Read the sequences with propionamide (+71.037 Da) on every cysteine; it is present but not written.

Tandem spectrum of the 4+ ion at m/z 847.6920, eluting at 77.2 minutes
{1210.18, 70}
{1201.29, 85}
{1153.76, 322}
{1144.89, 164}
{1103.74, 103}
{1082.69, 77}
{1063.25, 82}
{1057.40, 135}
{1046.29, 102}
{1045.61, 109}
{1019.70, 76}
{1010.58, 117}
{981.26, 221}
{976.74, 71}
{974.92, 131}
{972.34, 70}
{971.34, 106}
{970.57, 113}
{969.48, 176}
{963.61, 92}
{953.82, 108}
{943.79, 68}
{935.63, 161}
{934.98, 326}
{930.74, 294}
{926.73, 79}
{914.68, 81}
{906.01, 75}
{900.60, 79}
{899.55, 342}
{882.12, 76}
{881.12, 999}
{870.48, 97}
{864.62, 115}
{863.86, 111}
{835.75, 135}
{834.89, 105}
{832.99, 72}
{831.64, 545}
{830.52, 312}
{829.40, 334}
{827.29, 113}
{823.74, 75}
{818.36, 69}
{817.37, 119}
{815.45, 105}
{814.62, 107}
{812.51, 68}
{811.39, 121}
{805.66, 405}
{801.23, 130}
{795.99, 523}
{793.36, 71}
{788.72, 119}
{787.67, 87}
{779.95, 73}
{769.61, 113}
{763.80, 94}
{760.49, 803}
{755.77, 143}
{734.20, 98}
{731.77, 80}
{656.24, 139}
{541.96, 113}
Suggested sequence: VTLDNIVDVITDETVVAAGEMITAEKAEALEK, 90%
PTMs: none | Precursor error: +0.3 ppm | Backbone bonds with an ion: 12 of 31 | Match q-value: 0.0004 | Measured neutral mass: 3386.739 Da
Fragment ions: y7 788.72; y14(2+) 760.49; y15(2+) 795.99; y16(2+) 831.64; y17(2+) 881.12; y18(2+) 930.74; y19(2+) 981.26; y20(2+) 1045.61; y22(2+) 1153.76; y23(2+) 1210.18; b8 870.48; b9 969.48; b10 1082.69; b17(2+) 899.55; b18(2+) 934.98; b19(2+) 963.61; b9 M+1 970.57

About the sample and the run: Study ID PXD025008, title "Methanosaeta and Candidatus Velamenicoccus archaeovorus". Experimental condition: run type: fraction series; organism: Methanosaeta and Candidatus Velamenicoccus archaeovorus (enrichment culture); material: cells; medium: methanogenic medium with limonene as carbon source; fraction: gel slice 01. The protease used was trypsin. Spectra were acquired by CID fragmentation; the instrument was LTQ Orbitrap Velos. MS2 resolution: low (0.5 m/z tolerance).